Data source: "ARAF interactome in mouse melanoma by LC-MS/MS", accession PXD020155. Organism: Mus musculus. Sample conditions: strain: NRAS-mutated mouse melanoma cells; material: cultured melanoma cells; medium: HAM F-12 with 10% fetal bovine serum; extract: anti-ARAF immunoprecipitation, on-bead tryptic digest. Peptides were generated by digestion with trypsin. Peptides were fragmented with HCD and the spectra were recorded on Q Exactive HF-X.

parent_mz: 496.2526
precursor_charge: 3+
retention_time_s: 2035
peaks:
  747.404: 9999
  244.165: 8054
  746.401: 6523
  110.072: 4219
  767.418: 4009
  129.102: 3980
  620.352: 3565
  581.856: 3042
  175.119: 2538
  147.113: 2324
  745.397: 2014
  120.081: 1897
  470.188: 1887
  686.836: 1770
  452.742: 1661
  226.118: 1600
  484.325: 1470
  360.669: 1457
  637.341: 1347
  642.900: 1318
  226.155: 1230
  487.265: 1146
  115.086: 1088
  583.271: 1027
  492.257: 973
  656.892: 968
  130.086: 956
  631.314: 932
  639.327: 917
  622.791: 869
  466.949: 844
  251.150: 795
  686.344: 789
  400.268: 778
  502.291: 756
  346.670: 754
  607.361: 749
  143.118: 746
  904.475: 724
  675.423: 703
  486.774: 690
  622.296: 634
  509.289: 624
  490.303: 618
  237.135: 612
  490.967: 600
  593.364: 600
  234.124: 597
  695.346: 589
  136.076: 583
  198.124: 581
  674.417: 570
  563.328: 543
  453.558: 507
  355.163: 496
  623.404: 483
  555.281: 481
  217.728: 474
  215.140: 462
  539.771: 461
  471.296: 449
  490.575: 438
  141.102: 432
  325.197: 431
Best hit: PQEDIHFGYPRK
Probability: 0.85
Not ruled out: PQEDIHFGYRPK (confidence 0.10)
Mods: none
Formula: C68H99N19O19
Error: -0.3 ppm
Cleavages seen: 10 of 11
Protein match: Melan-A (Mlana, Q2TA50)
Protein's organism: Mus musculus
Order not fixed by the main ion series: P10-R11
Marked peaks, taking the likeliest candidate:
mz,ion
147.113,y1 +K
400.268,y3 +PR
563.328,y4 +Y
620.352,y5 +G
767.418,y6 +F
904.475,y7 +H
452.742,y7(2+)
509.289,y8(2+) +I
631.314,y10(2+) +ED
695.346,y11(2+) +Q
226.118,b2 +PQ
355.163,b3 +E
470.188,b4 +D
583.271,b5 +I
360.669,b6(2+) +H
129.102,y1-H2O
130.086,y1-NH3
686.344,y11-H2O(2+)
686.836,y11-NH3(2+)
198.124,a2
490.575,precursor-NH3(3+)
110.072,immonium H
120.081,immonium F
136.076,immonium Y